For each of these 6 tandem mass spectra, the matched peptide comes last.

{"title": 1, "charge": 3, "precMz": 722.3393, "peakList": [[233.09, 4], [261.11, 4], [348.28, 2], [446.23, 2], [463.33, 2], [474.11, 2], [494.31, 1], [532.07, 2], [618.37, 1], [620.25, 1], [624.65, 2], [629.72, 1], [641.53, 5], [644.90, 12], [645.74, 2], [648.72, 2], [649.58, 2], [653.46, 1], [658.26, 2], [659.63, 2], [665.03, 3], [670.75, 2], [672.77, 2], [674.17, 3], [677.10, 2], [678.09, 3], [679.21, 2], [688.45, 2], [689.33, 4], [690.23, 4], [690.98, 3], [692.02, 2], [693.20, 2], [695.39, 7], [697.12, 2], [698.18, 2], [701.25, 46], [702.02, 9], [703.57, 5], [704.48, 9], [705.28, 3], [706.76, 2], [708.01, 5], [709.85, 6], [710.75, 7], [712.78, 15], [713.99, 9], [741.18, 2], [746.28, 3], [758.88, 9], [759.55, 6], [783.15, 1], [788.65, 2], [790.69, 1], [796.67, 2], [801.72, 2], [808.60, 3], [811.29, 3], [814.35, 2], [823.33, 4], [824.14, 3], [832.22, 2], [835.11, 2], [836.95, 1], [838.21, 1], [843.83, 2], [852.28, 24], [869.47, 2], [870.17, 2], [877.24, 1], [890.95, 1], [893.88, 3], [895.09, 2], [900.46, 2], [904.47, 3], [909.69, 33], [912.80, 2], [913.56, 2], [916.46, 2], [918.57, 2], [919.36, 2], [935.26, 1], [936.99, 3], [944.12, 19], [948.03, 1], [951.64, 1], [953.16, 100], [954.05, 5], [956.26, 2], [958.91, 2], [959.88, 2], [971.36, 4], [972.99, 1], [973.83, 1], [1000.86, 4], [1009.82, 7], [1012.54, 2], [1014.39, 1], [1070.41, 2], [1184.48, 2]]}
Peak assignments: 532.07 y_9^2, 644.90 y_11^2, 701.25 y_12^2, 758.88 y_13^2, 823.33 y_14^2, 852.28 y_15^2, 909.69 y_16^2, 953.16 y_17^2, 261.11 b_2, 944.12 y_17-H2O^2, 746.28 b_7-H2O, 233.09 a_2
Top candidate: M[+15.9949]LSDGEDLPEEFSRPEVAK (0.99)
Mods: oxidation on M1
Matched intensity: 51%
Backbone bonds with an ion: 8 of 18

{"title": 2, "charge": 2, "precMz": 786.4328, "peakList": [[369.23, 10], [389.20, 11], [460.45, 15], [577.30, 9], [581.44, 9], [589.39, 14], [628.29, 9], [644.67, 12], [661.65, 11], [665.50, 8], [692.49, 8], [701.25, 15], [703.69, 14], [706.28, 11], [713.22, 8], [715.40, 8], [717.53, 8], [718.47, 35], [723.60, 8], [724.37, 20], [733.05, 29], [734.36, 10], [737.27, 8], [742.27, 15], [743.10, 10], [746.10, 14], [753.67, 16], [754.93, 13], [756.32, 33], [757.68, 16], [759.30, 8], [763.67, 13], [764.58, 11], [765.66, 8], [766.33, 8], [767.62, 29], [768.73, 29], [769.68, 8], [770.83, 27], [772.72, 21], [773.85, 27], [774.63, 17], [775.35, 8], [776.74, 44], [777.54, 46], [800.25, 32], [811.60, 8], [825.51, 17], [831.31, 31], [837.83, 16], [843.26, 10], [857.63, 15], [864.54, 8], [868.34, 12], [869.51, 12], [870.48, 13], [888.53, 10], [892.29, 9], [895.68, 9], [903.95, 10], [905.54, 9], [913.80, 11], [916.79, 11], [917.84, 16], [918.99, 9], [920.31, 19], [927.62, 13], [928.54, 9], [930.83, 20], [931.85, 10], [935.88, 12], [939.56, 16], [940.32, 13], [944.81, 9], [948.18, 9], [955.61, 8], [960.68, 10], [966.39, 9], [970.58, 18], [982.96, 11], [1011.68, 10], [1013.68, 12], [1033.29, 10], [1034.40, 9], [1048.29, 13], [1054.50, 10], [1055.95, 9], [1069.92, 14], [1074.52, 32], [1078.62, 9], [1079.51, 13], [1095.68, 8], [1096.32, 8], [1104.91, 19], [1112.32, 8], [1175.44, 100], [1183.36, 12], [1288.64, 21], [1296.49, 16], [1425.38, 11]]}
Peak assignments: 389.20 y_3, 460.45 y_4, 589.39 y_5, 718.47 y_6, 831.31 y_7, 1074.52 y_9, 1175.44 y_10, 1288.64 y_11, 1112.32 b_10, 724.37 b_7-NH3, 1095.68 b_10-NH3, 369.23 a_4, 955.61 a_9, 777.54 parent-H2O^2
Top candidate: LGLITNEIEEAIEK (0.99)
Mods: none
Matched intensity: 24%
Backbone bonds with an ion: 8 of 13

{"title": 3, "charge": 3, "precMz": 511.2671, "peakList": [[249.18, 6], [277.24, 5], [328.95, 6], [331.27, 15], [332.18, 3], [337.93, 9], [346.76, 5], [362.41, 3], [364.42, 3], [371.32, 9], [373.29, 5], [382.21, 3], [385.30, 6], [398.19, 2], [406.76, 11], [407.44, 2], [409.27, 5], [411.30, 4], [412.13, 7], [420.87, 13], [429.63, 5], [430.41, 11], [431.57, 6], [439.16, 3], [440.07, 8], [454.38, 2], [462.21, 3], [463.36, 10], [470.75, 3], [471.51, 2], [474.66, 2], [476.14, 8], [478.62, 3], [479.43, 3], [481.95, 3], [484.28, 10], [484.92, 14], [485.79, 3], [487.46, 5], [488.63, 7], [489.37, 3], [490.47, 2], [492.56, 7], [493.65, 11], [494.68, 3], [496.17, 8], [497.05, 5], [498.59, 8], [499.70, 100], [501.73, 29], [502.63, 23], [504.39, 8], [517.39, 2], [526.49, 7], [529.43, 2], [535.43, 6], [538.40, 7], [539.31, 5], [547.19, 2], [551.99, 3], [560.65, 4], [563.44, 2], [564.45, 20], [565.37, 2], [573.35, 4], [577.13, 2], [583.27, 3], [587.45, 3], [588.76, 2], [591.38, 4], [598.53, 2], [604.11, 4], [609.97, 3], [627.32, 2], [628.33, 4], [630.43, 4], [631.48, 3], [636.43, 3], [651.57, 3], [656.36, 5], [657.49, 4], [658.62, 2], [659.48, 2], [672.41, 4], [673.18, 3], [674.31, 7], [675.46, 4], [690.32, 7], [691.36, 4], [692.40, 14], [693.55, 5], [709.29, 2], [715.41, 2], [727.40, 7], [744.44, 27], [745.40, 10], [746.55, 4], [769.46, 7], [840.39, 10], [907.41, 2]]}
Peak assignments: 463.36 y_4, 564.45 y_5, 692.40 y_6, 656.36 b_6, 769.46 b_7, 840.39 b_8, 420.87 b_8^2, 484.92 b_9^2, 565.37 y_5+i
Top candidate: LGNHSFLAQTTTNK (0.99)
Mods: none
Matched intensity: 14%
Backbone bonds with an ion: 5 of 13

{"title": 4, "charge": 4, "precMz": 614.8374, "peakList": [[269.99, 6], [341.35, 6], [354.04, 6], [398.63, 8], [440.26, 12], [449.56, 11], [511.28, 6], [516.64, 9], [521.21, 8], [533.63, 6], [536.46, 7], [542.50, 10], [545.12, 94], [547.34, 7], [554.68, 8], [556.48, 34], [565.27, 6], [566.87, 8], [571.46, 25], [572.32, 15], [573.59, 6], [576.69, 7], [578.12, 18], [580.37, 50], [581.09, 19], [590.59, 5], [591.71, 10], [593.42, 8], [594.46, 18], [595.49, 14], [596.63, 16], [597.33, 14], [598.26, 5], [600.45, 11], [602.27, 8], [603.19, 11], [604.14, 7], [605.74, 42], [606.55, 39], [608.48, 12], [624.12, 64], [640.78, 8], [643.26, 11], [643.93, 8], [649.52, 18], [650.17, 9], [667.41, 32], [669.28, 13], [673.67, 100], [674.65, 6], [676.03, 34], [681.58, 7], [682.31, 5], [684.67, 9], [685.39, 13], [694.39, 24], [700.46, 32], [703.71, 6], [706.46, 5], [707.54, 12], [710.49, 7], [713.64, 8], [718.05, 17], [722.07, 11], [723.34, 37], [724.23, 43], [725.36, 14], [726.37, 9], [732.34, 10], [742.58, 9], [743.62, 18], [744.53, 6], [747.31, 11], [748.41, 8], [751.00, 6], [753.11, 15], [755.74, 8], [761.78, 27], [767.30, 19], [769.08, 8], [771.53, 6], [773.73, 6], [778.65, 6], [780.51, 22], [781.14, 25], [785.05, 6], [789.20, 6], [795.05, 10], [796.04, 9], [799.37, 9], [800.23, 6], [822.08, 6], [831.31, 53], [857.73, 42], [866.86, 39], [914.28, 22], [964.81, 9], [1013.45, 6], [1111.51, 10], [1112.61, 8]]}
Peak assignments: 545.12 y_9^2, 580.37 y_10^2, 673.67 y_12^2, 723.34 y_13^2, 780.51 y_14^2, 831.31 y_15^2, 866.86 y_16^2, 578.12 y_16^3, 341.35 b_4, 440.26 b_5, 511.28 b_6, 1111.51 b_12, 556.48 b_12^2, 605.74 b_13^2, 594.46 b_7-H2O, 707.54 b_8-H2O, 676.03 b_15-H2O^2, 449.56 y_12^3 or b_10^2, 649.52 b_14^2 or y_18^3, 1112.61 b_12+i
Top candidate: VGIAVATIATDVVSAGEFNNPVRR (0.99)
Mods: none
Matched intensity: 38%
Backbone bonds with an ion: 11 of 23

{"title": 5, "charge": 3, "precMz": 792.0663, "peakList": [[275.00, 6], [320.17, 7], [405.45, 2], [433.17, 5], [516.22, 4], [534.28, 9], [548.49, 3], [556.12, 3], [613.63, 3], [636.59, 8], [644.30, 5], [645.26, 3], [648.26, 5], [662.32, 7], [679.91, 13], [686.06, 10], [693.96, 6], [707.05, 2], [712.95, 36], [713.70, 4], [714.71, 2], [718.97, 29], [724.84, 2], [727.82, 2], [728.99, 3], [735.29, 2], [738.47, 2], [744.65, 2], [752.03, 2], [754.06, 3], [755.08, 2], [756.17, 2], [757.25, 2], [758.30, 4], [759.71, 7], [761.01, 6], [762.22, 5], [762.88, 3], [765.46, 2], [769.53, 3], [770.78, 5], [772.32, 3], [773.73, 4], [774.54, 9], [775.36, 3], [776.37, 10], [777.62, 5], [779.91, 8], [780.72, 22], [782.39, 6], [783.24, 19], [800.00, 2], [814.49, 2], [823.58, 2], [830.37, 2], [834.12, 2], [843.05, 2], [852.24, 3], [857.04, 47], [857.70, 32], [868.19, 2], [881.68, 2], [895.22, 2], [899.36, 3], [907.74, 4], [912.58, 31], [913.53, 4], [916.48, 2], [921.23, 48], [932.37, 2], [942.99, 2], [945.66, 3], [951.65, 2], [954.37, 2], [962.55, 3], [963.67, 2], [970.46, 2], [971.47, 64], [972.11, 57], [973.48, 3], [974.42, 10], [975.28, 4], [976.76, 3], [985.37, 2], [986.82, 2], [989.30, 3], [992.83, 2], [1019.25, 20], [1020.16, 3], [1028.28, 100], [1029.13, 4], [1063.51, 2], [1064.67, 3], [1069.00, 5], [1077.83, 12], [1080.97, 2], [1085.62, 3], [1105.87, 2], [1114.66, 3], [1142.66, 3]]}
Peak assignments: 916.48 y_8, 1063.51 y_9, 636.59 y_11^2, 857.04 y_15^2, 921.23 y_16^2, 971.47 y_17^2, 1028.28 y_18^2, 686.06 y_18^3, 1077.83 y_19^2, 718.97 y_19^3, 320.17 b_3, 433.17 b_4, 534.28 b_5, 662.32 b_6, 776.37 b_7, 1019.25 y_18-H2O^2, 679.91 y_18-H2O^3
Top candidate: GYVLTQNPDDAHFMLQANVLK (0.99)
Mods: none
Matched intensity: 47%
Backbone bonds with an ion: 9 of 20

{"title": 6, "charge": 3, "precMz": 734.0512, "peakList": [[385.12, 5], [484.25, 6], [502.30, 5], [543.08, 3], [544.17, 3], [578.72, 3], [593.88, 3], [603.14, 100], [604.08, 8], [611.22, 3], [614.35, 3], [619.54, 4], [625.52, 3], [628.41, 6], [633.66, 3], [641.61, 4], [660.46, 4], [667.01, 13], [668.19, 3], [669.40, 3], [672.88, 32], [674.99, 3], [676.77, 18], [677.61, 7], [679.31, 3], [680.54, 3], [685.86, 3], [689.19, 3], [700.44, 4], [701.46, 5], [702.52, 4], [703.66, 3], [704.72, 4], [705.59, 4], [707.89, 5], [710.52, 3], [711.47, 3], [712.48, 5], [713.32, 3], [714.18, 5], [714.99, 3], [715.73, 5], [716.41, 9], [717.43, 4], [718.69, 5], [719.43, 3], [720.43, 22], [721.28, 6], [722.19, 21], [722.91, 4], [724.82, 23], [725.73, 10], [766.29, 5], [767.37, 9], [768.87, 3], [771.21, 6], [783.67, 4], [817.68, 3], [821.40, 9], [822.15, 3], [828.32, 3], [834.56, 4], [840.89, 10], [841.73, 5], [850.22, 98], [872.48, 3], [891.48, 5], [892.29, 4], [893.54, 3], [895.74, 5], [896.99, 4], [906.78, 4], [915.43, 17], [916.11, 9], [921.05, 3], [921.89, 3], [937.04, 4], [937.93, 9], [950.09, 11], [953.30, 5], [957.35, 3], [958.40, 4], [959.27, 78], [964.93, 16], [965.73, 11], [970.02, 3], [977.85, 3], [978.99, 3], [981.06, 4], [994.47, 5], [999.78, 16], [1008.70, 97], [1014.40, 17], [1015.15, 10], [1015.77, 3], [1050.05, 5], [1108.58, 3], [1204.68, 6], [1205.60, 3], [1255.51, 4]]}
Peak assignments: 767.37 y_6, 720.43 y_13^2, 821.40 y_15^2, 850.22 y_16^2, 915.43 y_17^2, 959.27 y_18^2, 1008.70 y_19^2, 672.88 y_19^3, 502.30 b_5, 840.89 y_16-H2O^2, 950.09 y_18-H2O^2, 999.78 y_19-H2O^2
Top candidate: AIVSMGTTGESATLNQIEHIK (0.90)
Mods: none
Matched intensity: 42%
Backbone bonds with an ion: 7 of 20

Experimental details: Species listed for the study: Bathymodiolus thermophilus and Bathymodiolus azoricus. Enzyme used for proteolysis: trypsin. Fragment tolerance: 0.5 m/z.